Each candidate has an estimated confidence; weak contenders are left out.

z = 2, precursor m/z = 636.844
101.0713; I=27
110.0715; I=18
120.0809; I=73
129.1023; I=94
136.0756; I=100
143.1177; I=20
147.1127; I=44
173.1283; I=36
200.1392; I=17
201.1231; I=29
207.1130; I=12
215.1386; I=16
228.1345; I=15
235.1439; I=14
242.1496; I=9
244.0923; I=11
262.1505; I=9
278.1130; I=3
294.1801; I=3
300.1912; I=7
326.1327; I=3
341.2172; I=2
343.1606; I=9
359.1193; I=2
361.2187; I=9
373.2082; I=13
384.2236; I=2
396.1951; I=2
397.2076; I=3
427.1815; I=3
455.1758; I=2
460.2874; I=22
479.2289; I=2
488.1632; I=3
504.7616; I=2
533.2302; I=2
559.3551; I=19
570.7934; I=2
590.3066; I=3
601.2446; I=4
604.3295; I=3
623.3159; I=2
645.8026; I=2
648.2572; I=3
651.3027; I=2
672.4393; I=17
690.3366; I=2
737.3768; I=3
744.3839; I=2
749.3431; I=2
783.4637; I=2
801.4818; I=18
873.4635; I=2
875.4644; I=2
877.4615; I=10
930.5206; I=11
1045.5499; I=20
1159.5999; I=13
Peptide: INDEELVVVSR
Est. probability: 0.99
Calculated monoisotopic mass: 1271.6721 Da | Backbone bonds with an ion: 9 of 10 | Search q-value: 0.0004
Assignments: a2 (200.14); b2 (228.13); y2 (262.15); b3-17 (326.13); b3 (343.16); int NDE (359.12); y3 (361.22); b4-17 (455.18); y4 (460.29); int NDEE (488.16); y5 (559.36); b5 (601.24); y6 (672.44); y7-18 (783.46); y7 (801.48); y8 (930.52); y9 (1045.55); y10 (1159.60)

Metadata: Enzyme: trypsin. The mass spectrometer used for acquisition was Q Exactive HF.